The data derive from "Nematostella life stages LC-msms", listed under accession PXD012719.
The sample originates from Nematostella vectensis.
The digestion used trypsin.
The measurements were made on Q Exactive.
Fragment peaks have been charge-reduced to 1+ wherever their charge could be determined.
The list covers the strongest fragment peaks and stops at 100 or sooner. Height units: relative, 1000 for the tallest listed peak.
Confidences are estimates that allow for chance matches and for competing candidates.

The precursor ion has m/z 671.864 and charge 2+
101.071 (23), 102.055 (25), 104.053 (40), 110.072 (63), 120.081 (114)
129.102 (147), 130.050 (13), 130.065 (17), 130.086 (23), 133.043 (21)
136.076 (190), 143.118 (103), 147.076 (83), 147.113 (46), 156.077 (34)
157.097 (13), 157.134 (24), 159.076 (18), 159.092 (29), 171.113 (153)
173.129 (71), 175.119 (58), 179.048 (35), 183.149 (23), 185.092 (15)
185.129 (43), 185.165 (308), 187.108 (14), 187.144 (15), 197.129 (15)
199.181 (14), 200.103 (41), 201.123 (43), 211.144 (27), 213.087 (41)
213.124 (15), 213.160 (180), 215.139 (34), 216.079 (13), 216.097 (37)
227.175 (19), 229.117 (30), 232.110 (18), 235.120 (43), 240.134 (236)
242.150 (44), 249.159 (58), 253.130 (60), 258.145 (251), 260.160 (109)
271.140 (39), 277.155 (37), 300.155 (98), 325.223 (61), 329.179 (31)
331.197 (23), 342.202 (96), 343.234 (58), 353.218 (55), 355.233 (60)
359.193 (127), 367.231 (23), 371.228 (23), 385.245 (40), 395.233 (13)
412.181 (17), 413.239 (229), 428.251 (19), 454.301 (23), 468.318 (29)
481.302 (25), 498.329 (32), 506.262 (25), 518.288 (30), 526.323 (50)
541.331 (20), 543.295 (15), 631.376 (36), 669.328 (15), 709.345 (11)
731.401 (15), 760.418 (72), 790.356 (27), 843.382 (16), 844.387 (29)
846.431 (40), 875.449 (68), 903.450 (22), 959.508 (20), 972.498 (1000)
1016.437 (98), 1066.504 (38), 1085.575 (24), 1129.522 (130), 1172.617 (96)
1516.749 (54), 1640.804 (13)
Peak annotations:
mz,ion
175.12,y(1) +R
518.29,y(4) +TLE
631.38,y(5) +I
760.42,y(6) +E
875.45,y(7) +D
972.50,y(8) +P
1085.58,y(9) +L
543.30,y(9)^2
1172.62,y(10) +S
171.11,b(2) +VA
258.15,b(3) +S
371.23,b(4) +L
240.13,b(3)-18
353.22,b(4)-18
143.12,a(2)
343.23,a(4)
102.06,immonium E
Sequence: VASLPDEITLER
Est. probability: 0.99
Mods: none
Calculated mass: 1341.7140 Da
Explained intensity: 37%
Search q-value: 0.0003
Source protein: Uncharacterized protein (NEMVEDRAFT_v1g220176, A7SZY7)
Residues whose order the peaks leave open: V1-A2, T9-E11